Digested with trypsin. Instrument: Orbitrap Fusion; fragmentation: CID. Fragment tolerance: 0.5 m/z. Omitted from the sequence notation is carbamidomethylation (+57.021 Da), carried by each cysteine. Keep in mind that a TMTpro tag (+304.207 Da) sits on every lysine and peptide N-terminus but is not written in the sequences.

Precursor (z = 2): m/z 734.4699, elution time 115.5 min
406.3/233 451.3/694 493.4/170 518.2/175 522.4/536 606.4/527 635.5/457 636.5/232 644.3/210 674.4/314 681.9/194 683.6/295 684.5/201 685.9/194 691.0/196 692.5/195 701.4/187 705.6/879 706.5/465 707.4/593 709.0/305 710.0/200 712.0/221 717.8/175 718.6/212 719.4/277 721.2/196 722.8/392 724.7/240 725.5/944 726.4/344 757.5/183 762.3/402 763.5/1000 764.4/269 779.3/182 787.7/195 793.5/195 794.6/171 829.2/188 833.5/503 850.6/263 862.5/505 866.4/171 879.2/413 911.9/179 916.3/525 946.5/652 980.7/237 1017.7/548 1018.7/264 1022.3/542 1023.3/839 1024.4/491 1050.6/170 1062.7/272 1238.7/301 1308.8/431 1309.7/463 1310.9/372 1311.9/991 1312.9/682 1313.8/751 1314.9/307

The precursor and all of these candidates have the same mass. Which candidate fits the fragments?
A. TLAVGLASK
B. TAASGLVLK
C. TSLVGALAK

It is C, TSLVGALAK.

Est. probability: 99%
Annotation: {"y5": 763.5, "precursor-H2O++": 725.5, "b4": 705.6, "y1": 451.3, "b7": 946.5, "b8": 1017.7, "y2": 522.4, "b3": 606.4, "y6": 862.5, "b6": 833.5, "y4": 706.5, "y3": 635.5, "y8": 1062.7, "y5 13C": 764.4, "b8 13C": 1018.7, "b1": 406.3, "y3 13C": 636.5, "b2": 493.4}